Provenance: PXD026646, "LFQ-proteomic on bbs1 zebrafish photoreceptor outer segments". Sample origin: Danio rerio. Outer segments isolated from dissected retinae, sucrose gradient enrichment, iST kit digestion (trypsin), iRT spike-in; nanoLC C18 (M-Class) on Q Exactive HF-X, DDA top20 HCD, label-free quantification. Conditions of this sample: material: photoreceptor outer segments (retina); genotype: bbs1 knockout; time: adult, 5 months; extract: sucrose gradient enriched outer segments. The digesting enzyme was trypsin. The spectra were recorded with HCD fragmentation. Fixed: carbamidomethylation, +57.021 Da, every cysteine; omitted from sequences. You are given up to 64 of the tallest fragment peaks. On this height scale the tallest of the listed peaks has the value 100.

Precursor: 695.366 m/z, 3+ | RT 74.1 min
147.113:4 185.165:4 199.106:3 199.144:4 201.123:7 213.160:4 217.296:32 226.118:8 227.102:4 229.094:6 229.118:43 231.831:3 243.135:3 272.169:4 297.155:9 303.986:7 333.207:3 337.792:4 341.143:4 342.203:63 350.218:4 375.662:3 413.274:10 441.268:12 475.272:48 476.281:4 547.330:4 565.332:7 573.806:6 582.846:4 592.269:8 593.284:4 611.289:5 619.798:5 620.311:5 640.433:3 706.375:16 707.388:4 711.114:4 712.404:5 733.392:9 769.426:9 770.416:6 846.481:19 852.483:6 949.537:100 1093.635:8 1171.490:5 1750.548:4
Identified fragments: y1 (147.11), a2 (185.17), y4-NH3++ (201.12), b2 (213.16), b3 (350.22), y5-H2O (547.33), y5 (565.33), y11-NH3++ (611.29), y11++ (619.80), y6 (712.40), b7 (733.39), y7 (769.43), b8 (846.48)
Peptide matches:
1. IVHPQSALPENEGFFATVK (90%)
Mods: none | Monoisotopic mass: 2083.0738 Da | Explained intensity: 16% | Backbone bonds with an ion: 8 of 18 | Order not shown by the fragments: I1-V2, P4-A7, P9-E12, F15-V18
Probably mixed in: VELVPPTPAEIPK/2 at m/z 695.40, with b2 (229.12), b3 (342.20), b4 (441.27), y8 (852.48), y9 (949.54)